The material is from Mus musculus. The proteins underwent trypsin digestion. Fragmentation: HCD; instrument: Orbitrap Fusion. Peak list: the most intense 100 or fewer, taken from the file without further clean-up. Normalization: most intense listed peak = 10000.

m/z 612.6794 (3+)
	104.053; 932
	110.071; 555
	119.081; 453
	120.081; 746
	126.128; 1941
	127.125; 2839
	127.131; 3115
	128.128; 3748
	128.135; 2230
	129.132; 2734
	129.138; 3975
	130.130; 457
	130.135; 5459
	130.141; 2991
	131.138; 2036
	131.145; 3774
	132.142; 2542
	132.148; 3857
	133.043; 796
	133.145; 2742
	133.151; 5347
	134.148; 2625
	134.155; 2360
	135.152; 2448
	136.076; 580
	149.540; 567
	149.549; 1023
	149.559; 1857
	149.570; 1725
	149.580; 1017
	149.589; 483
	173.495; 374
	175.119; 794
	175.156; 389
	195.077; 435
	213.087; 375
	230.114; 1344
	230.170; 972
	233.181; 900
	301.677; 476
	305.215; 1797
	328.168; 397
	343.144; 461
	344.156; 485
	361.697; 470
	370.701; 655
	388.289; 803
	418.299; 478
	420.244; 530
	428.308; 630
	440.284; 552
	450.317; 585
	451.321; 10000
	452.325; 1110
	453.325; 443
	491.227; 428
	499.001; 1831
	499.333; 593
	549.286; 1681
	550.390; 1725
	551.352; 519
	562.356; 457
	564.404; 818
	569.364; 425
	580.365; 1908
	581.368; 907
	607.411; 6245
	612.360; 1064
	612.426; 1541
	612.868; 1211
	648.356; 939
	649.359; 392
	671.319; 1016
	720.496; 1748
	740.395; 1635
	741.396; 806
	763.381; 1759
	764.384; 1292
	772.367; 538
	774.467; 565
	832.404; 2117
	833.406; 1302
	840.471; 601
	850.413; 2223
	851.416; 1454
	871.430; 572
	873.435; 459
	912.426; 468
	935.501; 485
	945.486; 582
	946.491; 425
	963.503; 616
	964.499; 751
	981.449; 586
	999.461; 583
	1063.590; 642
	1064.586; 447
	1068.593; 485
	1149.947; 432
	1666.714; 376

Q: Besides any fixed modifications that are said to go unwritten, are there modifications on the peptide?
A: Yes, a TMTpro tag on K15.

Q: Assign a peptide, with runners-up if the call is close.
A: TQNPMVTGTSVLGVK[TMTpro]
Posterior probability: 99%

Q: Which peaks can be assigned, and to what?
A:
- immonium M, 104.053
- reporter, 126.128
- reporter, 127.125
- reporter, 127.131
- reporter, 128.128
- reporter, 128.135
- reporter, 129.132
- reporter, 129.138
- reporter, 130.130
- reporter, 130.135
- reporter, 130.141
- reporter, 131.138
- reporter, 131.145
- reporter, 132.142
- reporter, 132.148
- reporter, 133.145
- reporter, 133.151
- reporter, 134.148
- reporter, 134.155
- reporter, 135.152
- b2-NH3, 213.087
- b2, 230.114
- whole tag, 305.215
- int(PMV), 328.168
- int(NPM), 343.144
- b3, 344.156
- y1, 451.321
- y1 M+1, 452.325
- y1 M+2, 453.325
- y2, 550.390
- y3, 607.411
- b6, 671.319
- y4, 720.496
- b7, 772.367
- b9-H2O, 912.426
- b10-H2O, 999.461